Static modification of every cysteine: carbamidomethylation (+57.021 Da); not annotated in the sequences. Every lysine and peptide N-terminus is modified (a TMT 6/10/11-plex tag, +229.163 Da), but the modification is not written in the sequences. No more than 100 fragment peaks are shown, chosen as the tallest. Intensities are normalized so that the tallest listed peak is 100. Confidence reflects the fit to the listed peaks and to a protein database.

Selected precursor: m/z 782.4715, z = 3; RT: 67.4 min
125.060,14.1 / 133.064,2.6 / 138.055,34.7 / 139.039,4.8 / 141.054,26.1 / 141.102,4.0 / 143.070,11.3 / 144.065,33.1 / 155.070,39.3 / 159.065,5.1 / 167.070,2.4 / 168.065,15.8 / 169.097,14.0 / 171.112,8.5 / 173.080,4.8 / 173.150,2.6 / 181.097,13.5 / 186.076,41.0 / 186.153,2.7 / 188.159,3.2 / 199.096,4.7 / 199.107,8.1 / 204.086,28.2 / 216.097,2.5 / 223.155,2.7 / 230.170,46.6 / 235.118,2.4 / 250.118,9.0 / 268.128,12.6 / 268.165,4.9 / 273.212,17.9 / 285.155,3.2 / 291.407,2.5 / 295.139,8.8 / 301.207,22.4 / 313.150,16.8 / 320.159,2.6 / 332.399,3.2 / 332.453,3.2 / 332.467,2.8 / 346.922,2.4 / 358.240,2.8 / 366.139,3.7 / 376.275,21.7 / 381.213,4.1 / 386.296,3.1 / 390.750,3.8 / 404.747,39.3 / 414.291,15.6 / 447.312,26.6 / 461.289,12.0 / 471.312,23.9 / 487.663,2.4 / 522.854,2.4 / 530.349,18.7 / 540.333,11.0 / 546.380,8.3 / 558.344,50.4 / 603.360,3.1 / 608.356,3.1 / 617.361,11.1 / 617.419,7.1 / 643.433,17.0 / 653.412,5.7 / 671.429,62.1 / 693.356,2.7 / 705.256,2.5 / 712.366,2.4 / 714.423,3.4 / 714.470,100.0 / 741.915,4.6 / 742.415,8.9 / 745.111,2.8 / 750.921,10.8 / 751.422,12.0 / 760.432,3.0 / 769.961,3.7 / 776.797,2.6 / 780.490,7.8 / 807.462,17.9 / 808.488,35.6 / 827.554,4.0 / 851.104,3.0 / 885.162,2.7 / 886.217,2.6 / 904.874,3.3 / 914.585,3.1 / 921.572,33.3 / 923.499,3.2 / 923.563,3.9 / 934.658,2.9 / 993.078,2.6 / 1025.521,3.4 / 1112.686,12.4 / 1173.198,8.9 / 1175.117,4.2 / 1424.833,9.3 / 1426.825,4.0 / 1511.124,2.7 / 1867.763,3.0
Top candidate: ALGSLHLPTNPTSLPAVAK
Probability: 99%
Alternative assignments: none found
Mods: only the fixed ones; Theoretical neutral mass: 2344.3884 Da; Precursor error: +1.8 ppm; Matched intensity: 64%; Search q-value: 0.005; Protein match: Lysosomal Pro-X carboxypeptidase (PRCP, P42785); Position in protein: 28-46; Protein's organism: Homo sapiens; Measured neutral mass: 2344.393 Da; Stretches of unproven order: P8-N10, P11-T12
Explained peaks: 141.10 internal PA-CO, 169.10 internal PA, 171.11 internal LG, 181.10 internal PT-H2O, 199.11 internal PT, 216.10 internal TN, 230.17 intact tag, 268.17 internal PAV, 273.21 a1, 295.14 internal PTN-H2O, 301.21 b1, 313.15 internal PTN, 376.28 y1, 386.30 a2, 404.75 b6^2, 414.29 b2, 447.31 y2, 461.29 b7^2, 471.31 b3, 530.35 a4, 540.33 b4-H2O, 546.38 y3, 558.34 b4, 608.36 b10-H2O^2, 617.36 b10^2, 617.42 y4, 643.43 a5, 653.41 b5-H2O, 671.43 b5, 714.47 y5, 750.92 b13-H2O^2, 751.42 b13-H2O^2 M+1, 776.80 precursor-NH3^3, 780.49 a6, 807.46 b14-H2O^2, 808.49 b6, 827.55 y6, 914.59 y7, 921.57 b7, 1112.69 y9, 1173.20 precursor^2, 1424.83 y12

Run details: Organism(s): Homo sapiens. Sample conditions: run type: fraction series; strain: HaCaT; material: keratinocyte cell line; extract: Jacalin lectin enriched desialylated O-glycopeptides; method: TMT10plex, Orbitrap Fusion, HCD/ETD; mixed conditions: wild type, GALNT1 knockout, GALNT2 knockout, GALNT3 knockout (three clones each); fraction: high pH fraction 8. Digestion was done with trypsin.